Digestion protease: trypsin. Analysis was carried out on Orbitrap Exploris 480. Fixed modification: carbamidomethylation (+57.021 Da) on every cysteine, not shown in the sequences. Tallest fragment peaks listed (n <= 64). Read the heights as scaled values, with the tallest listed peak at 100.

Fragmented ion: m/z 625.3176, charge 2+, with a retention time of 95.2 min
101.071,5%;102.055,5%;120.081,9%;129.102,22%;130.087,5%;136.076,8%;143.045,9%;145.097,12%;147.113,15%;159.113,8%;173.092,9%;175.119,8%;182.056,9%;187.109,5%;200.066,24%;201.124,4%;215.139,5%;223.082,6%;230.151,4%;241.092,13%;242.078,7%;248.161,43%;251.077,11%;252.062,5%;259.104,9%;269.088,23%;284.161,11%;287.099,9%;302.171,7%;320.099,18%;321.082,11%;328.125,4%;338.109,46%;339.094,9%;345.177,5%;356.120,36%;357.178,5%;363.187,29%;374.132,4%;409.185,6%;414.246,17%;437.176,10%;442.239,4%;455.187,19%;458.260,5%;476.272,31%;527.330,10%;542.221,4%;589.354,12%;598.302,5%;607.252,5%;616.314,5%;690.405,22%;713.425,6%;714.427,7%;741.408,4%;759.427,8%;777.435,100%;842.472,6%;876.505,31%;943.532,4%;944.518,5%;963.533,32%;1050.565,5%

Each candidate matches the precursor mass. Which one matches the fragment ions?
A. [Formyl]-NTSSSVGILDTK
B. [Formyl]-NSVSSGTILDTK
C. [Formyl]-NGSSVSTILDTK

[Formyl]-NGSSVSTILDTK, listed as C. Matches (b and y ions) = 6 for A, 7 for B and 14 for C.

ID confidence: strong
Peak assignments:
- y1-H2O+, 129.102
- y1-NH3+, 130.087
- b1+, 143.045
- y1+, 147.113
- internal-SV-CO, 159.113
- b2-H2O+, 182.056
- internal-SV, 187.109
- b2+, 200.066
- internal-TI, 215.139
- y2-H2O+, 230.151
- y2+, 248.161
- a3+, 259.104
- b3-H2O+, 269.088
- internal-STI-H2O, 284.161
- b3+, 287.099
- internal-STI, 302.171
- y3-H2O+, 345.177
- b4-H2O+, 356.120
- y3+, 363.187
- b4+, 374.132
- b5-H2O+, 455.187
- y4-H2O+, 458.260
- y4+, 476.272
- b6-H2O+, 542.221
- y5+, 589.354
- parent-H2O++, 616.314
- y6+, 690.405
- y7-H2O+, 759.427
- y7+, 777.435
- y8+, 876.505
- y9+, 963.533
- y10+, 1050.565